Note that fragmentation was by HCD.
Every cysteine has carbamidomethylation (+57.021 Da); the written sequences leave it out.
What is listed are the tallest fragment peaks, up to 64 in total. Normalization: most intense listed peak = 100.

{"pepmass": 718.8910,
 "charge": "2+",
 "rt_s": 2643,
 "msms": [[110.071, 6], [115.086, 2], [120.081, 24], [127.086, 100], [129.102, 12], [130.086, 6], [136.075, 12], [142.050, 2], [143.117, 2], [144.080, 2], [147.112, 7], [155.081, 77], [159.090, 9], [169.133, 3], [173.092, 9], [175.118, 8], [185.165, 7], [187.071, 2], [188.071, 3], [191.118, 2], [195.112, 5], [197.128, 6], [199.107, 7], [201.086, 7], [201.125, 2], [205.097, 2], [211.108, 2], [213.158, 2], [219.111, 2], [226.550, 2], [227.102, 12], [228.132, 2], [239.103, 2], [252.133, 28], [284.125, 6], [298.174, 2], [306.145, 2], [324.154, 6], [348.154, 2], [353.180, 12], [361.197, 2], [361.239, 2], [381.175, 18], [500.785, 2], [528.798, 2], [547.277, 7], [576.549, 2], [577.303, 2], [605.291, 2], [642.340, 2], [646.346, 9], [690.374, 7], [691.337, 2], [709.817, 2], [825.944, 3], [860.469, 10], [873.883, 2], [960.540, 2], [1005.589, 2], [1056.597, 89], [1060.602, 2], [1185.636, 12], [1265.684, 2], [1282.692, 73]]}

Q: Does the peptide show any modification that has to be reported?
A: The answer is no.

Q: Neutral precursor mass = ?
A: 1435.767 Da, found by subtracting 1.00728 from the m/z and multiplying the difference by 2.

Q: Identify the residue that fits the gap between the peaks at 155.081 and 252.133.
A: A difference of 97.052 is observed; it matches proline (P), residue mass 97.053.

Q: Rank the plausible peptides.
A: GPPEPVTIVWWR (0.99)

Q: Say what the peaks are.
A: 127.086: a2, 1056.597: y8, 155.081: b2, 1282.692: y10, 252.133: b3, 381.175: b4, 227.102: int PE, 1185.636: y9, 353.180: a4, 860.469: y6, 646.346: y4, 159.090: immonium W, 175.118: y1, 690.374: y11^2+, 199.107: int PE-CO, 547.277: y3, 185.165: int IV-CO, 197.128: int PV, 324.154: int PPE, 195.112: int PP, 169.133: int PV-CO, 361.197: y2, 213.158: int IV, 298.174: int PVT, 306.145: int PPE-H2O, 528.798: y8^2+, 201.125: int VT

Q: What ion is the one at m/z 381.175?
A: That's b4 at m/z 381.175, in other words the first 4 residues (GPPE), charge 1+.

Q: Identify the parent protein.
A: Tyrosine-protein kinase receptor TYRO3 (TYRO3, Q06418), residues 164 to 175.

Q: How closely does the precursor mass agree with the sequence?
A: theoretical_mz=718.8879; error=+4.3 ppm.

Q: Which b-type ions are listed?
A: b2, b3 and b4.